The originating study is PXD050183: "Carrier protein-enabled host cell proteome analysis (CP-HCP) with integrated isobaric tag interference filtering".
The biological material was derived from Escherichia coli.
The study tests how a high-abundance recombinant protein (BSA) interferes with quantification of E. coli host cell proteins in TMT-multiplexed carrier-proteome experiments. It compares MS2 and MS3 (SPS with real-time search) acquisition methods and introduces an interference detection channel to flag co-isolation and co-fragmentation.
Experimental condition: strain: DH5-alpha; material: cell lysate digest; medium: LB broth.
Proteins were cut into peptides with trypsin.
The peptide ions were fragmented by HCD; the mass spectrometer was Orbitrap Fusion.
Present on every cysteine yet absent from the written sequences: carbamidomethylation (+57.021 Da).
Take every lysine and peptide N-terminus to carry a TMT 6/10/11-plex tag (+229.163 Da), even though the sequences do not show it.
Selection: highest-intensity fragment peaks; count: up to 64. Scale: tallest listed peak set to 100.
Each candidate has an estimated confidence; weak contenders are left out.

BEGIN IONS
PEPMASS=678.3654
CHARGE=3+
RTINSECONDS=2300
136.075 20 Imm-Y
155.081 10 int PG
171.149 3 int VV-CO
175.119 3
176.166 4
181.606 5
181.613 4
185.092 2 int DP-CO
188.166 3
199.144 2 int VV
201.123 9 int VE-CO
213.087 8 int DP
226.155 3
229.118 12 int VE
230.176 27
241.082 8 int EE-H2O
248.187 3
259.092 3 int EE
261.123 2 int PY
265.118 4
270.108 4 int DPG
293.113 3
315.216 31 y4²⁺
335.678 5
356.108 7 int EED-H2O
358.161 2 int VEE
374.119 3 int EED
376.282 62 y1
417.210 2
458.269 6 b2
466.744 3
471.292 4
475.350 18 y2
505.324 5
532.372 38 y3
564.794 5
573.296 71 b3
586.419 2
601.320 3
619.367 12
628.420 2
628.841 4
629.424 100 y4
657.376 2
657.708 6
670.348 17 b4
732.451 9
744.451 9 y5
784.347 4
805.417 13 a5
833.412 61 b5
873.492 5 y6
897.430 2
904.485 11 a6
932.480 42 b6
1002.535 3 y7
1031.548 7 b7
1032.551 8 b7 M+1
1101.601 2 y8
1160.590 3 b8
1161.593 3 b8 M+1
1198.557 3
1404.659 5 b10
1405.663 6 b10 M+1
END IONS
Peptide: PMDPYVVEEDPGVK (high, 99%)
Modifications: only the fixed ones | Calculated monoisotopic mass: 2032.0593 Da | Error: +7.4 ppm | Matched intensity: 82% | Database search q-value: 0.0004 | Protein: Transaldolase A (talA, P0A869) | Taxon: Escherichia coli | Observed mass: 2032.074 Da